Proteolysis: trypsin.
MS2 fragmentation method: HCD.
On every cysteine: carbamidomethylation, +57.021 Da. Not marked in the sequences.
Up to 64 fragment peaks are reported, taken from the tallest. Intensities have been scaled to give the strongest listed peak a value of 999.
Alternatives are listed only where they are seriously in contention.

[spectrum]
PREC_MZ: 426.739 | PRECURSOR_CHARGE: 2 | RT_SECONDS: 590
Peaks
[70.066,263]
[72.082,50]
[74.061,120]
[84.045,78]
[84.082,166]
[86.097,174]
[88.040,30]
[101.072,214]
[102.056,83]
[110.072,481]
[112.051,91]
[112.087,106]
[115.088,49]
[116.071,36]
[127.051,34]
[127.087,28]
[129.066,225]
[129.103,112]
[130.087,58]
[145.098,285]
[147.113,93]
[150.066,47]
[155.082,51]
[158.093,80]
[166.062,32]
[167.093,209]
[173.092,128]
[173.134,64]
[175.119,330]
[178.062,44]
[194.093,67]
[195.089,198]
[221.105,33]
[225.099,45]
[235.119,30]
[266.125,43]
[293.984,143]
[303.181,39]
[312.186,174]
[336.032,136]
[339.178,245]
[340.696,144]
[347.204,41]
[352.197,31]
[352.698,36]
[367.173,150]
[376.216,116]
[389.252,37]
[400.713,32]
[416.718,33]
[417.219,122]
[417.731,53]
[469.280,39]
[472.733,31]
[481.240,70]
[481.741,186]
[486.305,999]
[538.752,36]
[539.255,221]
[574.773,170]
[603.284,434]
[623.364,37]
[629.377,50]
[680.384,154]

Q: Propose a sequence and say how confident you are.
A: TAGHPLTR - 99%

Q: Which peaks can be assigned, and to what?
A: 486.305 [y4] | 110.072 [imm. H] | 175.119 [y1] | 145.098 [a2] | 70.066 [imm. P] | 339.178 [a4] | 129.066 [int(AG)] | 101.072 [int(AG-28)] | 167.093 [int(GH-28)] | 195.089 [int(GH)] | 86.097 [imm. L/I] | 312.186 [y5^2] | 680.384 [y6] | 367.173 [b4] | 340.696 [y6^2] | 173.092 [b2] | 74.061 [a1] | 376.216 [y7^2] | 112.087 [imm. R-17] | 158.093 [y1-17] | 417.731 [precursor-18^2] | 155.082 [b2-18] | 266.125 [int(AGH)] | 469.280 [y4-17] | 303.181 [y5-18^2] | 623.364 [y5] | 389.252 [y3] | 235.119 [int(HP)]

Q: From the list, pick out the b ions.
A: b2 and b4.

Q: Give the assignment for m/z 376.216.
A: The ion y7^2 gives the peak at m/z 376.216; it corresponds to the last 7 residues (AGHPLTR), charge 2+.

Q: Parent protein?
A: Tyrosine-protein phosphatase non-receptor type 7 (PTPN7, P35236), residues 77 to 84.